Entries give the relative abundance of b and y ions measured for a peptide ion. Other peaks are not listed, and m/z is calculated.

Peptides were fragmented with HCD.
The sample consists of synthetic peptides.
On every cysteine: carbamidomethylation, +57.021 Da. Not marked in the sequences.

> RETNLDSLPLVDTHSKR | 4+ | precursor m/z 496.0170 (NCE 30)
1052.5847=2.0 [y9]
955.5320=2.0 [y8]
929.4687=4.0 [b8]
842.4479=9.0 [y7]
816.3846=15.0 [b7]
743.3795=8.0 [y6]
729.3526=8.0 [b6]
684.3675=4.0 [y12^2]
628.3525=6.0 [y5]
626.8541=6.0 [y11^2]
614.3256=8.0 [b5]
583.3380=3.0 [y10^2]
527.3049=52.0 [y4]
526.7960=100.0 [y9^2]
501.2416=25.0 [b4]
478.2696=12.0 [y8^2]
421.7276=11.0 [y7^2]
408.6960=3.0 [b7^2]
390.2459=3.0 [y3]
387.1987=2.0 [b3]
372.1934=2.0 [y6^2]
365.1799=2.0 [b6^2]
351.5331=23.0 [y9^3]
314.6799=5.0 [y5^2]
307.6665=2.0 [b5^2]
286.1510=2.0 [b2]
175.1190=5.0 [y1]

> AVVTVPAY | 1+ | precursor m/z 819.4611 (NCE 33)
470.2973=5.0 [b5]
449.2395=7.5 [y4]
371.2289=62.5 [b4]
350.1711=100.0 [y3]
270.1812=37.5 [b3]
253.1183=10.0 [y2]
182.0812=2.5 [y1]
171.1128=52.5 [b2]

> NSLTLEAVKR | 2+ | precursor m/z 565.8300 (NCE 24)
929.5778=27.0 [y8]
828.4462=4.0 [b8]
816.4938=100.0 [y7]
729.3777=3.0 [b7]
715.4461=48.0 [y6]
658.3406=3.0 [b6]
602.3621=39.0 [y5]
529.2980=3.0 [b5]
508.8086=32.0 [y9^2]
473.3195=21.0 [y4]
465.2926=44.0 [y8^2]
416.2140=22.0 [b4]
408.7505=11.0 [y7^2]
402.2823=7.0 [y3]
315.1663=34.0 [b3]
303.2139=7.0 [y2]
202.0822=33.0 [b2]
175.1190=14.0 [y1]

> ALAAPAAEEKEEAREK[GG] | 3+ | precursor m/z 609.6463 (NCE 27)
1261.6019=2.0 [y9]
1132.5593=2.0 [y8]
1003.5167=3.0 [y7]
878.4472=1.0 [y15^2]
875.4218=4.0 [y6]
821.9052=98.0 [y14^2]
786.3867=30.0 [y13^2]
750.8681=100.0 [y12^2]
746.3792=2.0 [y5]
702.3417=4.0 [y11^2]
666.8231=4.0 [y10^2]
631.3046=1.0 [y9^2]
617.3365=3.0 [y4]
546.2994=1.0 [y3]
327.2027=6.0 [b4]
256.1656=25.0 [b3]
185.1284=24.0 [b2]